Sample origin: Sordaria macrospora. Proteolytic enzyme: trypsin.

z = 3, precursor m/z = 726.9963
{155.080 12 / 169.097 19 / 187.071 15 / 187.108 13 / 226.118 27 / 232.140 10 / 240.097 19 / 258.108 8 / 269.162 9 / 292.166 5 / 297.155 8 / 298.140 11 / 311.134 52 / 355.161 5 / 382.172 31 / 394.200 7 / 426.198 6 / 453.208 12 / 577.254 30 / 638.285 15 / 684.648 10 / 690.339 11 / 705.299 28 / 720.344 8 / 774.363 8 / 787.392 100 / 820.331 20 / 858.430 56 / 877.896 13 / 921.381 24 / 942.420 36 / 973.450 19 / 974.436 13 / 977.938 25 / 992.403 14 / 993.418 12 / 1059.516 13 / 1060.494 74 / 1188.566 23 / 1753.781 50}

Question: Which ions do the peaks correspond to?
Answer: 787.392 (y7); 1060.494 (y10); 858.430 (y8); 1753.781 (y16); 577.254 (y5); 226.118 (b3); 973.450 (y9); 240.097 (int. AEG-H2O); 169.097 (int. PA); 187.071 (int. EG); 155.080 (int. GP); 690.339 (y6); 298.140 (int. PAE); 232.140 (y2); 269.162 (a4); 258.108 (int. AEG); 297.155 (b4); 394.200 (y7^2); 426.198 (b5); 355.161 (int. GPAE); 292.166 (int. YK)

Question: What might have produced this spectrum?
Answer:
- AGPAEGEESYKSDAPLSEEGR [high]